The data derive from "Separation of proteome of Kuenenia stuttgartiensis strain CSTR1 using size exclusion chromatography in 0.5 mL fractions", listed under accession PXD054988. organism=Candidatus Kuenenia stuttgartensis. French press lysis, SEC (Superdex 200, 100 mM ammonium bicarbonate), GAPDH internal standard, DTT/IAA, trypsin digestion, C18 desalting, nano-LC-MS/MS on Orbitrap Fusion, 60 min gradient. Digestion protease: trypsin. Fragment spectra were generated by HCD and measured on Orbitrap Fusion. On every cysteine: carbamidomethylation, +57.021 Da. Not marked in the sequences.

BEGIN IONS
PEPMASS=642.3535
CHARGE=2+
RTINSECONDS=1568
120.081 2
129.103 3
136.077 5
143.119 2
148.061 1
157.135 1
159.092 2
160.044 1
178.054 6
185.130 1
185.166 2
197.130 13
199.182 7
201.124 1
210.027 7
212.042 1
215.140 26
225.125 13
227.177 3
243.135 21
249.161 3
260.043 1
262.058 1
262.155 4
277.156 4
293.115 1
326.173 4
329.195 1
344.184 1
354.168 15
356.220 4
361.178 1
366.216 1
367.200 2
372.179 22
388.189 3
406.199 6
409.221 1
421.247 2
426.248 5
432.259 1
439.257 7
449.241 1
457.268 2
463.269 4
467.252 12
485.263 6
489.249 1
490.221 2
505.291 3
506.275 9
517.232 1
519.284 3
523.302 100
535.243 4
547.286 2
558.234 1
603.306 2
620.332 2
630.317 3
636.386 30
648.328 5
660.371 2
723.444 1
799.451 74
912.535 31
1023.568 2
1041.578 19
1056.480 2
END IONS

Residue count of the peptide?
Length: 11 residues.

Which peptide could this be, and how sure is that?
{"ELEIYIPPGPR": "99%"}

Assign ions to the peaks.
329.195 [y3]; 426.248 [y4]; 523.302 [y5]; 262.155 [y5^2]; 636.386 [y6]; 799.451 [y7]; 912.535 [y8]; 1041.578 [y9]; 243.135 [b2]; 372.179 [b3]; 485.263 [b4]; 648.328 [b5]; 409.221 [y4-17]; 506.275 [y5-17]; 1023.568 [y9-18]; 225.125 [b2-18]; 354.168 [b3-18]; 467.252 [b4-18]; 630.317 [b5-18]; 215.140 [a2]; 344.184 [a3]; 457.268 [a4]; 620.332 [a5]; 249.161 [internal-IY-28]; 277.156 [internal-IY]; 356.220 [internal-LEI]; 388.189 [internal-EIY-18]; 406.199 [internal-EIY]; 519.284 [internal-LEIY]; 136.077 [imm(Y)]

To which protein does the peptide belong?
Energy-dependent translational throttle protein EttA (oleB, Q1Q5R4, Kuenenia stuttgartiensis), residues 313 to 323.

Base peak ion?
The m/z 523.302 peak is y5, meaning the last 5 residues (PPGPR), charge 1+.

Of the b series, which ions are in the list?
b2, b3, b4 and b5.